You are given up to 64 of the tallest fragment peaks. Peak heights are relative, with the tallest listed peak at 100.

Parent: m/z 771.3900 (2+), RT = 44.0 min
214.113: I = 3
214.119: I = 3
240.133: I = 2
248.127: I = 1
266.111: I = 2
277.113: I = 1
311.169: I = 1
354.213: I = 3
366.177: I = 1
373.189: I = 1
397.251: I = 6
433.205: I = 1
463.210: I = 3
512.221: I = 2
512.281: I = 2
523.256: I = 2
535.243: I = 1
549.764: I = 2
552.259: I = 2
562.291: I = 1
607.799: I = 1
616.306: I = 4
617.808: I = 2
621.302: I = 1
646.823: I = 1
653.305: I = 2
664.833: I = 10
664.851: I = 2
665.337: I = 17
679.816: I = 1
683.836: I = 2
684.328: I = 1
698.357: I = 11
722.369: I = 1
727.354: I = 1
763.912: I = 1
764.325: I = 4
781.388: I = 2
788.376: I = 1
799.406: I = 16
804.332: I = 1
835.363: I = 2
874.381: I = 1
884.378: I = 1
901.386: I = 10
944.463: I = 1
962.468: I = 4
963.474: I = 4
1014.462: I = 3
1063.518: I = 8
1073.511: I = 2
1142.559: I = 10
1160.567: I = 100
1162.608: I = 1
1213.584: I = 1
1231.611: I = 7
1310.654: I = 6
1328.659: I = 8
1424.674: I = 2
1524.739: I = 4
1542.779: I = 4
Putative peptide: VNPAPTYTWDHLK
Confidence: 99%
Elemental formula: C72H104N18O20 | Mass error: -1.3 ppm | Explained intensity: 71% | Neutral mass: 1540.765 Da | Stretches of unproven order: V1-N2, H11-K13
Explained peaks:
1160.57  y9
799.41  y6
698.36  y5
1142.56  y9-H2O
664.83  y11 2+
1063.52  y8
1328.66  y11
1231.61  y10
1310.65  y11-H2O
397.25  y3
616.31  y10 2+
764.33  internal PTYTWD
963.47  y7 isotope
962.47  y7
214.12  b2
523.26  y8-H2O 2+
781.39  y6-H2O
512.28  y4
311.17  b3
944.46  y7-H2O
1213.58  y10-H2O
607.80  y10-NH3 2+
366.18  internal DHL
433.21  internal APTY
562.29  b6-H2O

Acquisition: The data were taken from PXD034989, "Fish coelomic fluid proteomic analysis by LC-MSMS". The peptides result from digestion with trypsin. Data acquired on timsTOF Pro.